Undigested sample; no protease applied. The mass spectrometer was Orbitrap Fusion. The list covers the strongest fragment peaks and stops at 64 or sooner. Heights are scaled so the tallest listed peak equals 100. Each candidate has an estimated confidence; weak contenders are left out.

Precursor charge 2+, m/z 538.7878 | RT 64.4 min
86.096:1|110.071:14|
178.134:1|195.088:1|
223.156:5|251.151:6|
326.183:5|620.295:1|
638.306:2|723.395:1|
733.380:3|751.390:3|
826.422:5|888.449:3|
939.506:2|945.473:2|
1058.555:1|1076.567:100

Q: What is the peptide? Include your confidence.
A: HLWNSIHGL
Probability: 99%

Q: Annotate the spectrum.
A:
86.096: Imm-L/I
110.071: Imm-H
223.156: a2
251.151: b2
326.183: y3
620.295: b5-H2O
638.306: b5
723.395: a6
733.380: b6-H2O
751.390: b6
826.422: y7
888.449: b7
939.506: y8
945.473: b8
1076.567: precursor

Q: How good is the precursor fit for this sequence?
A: Calculated m/z 538.7854 implies an error of +4.4 ppm.

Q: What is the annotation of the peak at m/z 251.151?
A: What appears at m/z 251.151 is b2, namely the first 2 residues (HL), charge 1+.